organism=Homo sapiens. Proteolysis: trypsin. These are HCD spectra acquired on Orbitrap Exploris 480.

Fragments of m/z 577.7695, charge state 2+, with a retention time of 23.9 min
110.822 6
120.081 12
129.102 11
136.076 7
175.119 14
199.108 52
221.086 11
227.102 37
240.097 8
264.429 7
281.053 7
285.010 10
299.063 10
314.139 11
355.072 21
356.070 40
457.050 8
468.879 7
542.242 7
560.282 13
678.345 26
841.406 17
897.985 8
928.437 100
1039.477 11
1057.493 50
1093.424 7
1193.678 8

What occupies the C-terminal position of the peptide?
Arginine (R).

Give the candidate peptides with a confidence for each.
PESYTTEATR
ID confidence: near certain, 99%

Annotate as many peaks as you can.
[(136.08, "Imm-Y"), (175.12, "y1+"), (199.11, "a2+"), (227.10, "b2+"), (314.14, "b3+"), (678.35, "y6+"), (841.41, "y7+"), (928.44, "y8+"), (1039.48, "y9-H2O+"), (1057.49, "y9+")]

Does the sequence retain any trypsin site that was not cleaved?
No.